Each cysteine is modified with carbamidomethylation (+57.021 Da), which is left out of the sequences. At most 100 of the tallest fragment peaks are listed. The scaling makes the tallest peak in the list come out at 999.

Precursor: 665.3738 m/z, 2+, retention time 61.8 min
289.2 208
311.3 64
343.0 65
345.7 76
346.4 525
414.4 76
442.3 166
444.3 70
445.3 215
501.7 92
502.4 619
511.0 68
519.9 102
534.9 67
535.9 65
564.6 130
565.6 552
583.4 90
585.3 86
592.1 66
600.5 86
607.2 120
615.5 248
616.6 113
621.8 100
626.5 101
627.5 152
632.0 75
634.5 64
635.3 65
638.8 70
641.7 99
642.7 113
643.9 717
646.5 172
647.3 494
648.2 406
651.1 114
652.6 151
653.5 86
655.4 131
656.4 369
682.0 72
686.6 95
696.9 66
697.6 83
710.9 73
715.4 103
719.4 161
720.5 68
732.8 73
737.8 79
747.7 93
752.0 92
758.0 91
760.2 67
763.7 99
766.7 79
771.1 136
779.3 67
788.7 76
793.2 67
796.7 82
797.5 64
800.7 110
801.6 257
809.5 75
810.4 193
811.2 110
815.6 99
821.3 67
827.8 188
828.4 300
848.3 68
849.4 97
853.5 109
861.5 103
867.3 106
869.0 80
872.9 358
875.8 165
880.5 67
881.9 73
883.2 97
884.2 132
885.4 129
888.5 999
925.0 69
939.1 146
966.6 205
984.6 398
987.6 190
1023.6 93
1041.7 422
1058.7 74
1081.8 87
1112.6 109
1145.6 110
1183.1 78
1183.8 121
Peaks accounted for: 888.5 is y10, 502.4 is y6, 346.4 is y4, 1041.7 is b12, 984.6 is b11, 656.4 is p-H2O^2, 828.4 is b9, 801.6 is y9, 615.5 is y7, 445.3 is y5, 289.2 is y3, 966.6 is b11-H2O, 987.6 is y11, 442.3 is b5, 1183.8 is b14, 616.6 is y7+i, 1145.6 is y13, 1112.6 is b13, 715.4 is b8, 686.6 is y8, 1023.6 is b12-H2O, 414.4 is a5, 1058.7 is y12
What it could be:
  ALSAVSDALGVGAAK - 99%
Modified residues: none; Cleavages seen: 13 of 14; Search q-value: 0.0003; Precursor neutral mass: 1328.733 Da; Order not fixed by the main ion series: A1-L2

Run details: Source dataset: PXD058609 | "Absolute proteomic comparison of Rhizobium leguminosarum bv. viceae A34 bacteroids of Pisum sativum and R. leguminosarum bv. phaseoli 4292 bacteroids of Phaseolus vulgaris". The enzyme used for digestion was trypsin. Mass spectrometer LTQ Orbitrap, fragmentation CID. Fragment m/z values are accurate only to about 0.5.